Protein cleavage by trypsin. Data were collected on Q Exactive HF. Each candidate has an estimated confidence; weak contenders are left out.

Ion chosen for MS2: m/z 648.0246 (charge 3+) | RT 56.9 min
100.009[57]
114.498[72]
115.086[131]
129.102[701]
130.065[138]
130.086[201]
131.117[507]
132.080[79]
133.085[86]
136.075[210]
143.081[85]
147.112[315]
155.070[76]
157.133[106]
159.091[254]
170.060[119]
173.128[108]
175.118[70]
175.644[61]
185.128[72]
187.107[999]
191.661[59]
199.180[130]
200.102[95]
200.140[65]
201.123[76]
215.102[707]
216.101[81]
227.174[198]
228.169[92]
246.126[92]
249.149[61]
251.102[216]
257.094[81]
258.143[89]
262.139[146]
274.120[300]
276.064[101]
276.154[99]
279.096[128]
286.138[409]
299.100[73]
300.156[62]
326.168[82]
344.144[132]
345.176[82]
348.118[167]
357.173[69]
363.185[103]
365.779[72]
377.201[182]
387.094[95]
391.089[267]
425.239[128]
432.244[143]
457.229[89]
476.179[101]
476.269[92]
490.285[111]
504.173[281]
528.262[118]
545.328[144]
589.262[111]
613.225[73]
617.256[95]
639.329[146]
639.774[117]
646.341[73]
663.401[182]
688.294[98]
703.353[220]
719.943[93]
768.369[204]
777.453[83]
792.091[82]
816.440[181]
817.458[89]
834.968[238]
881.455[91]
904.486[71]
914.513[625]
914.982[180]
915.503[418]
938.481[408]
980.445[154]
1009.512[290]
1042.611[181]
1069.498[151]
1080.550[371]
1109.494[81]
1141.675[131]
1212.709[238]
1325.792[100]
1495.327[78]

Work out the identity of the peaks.
147.11 -> y1, 276.15 -> y2, 377.20 -> y3, 490.29 -> y4, 817.46 -> y7, 914.51 -> y8, 1042.61 -> y9, 1141.68 -> y10, 1212.71 -> y11, 1325.79 -> y12, 663.40 -> y12(2+), 719.94 -> y13(2+), 777.45 -> y14(2+), 834.97 -> y15(2+), 914.98 -> y16(2+), 274.12 -> b2, 504.17 -> b4, 617.26 -> b5, 129.10 -> y1-H2O, 130.09 -> y1-NH3, 258.14 -> y2-H2O, 246.13 -> a2, 476.18 -> a4, 589.26 -> a5, 326.17 -> internal PDL, 344.14 -> internal DDI, 391.09 -> internal C[Carbamidomethyl]DD, 425.24 -> internal PDLV, 457.23 -> internal DDII

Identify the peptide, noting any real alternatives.
LC[Carbamidomethyl]DDIIAVKPDLVITEK (very strong)
Likely interfering peptide: DVAAGLEYLESK [z=2] - 215.10 -> b2, 286.14 -> b3, 357.17 -> b4, 363.19 -> y3, 476.27 -> y4, 639.33 -> y5, 768.37 -> y6, 881.46 -> y7, 938.48 -> y8, 1009.51 -> y9, 1080.55 -> y10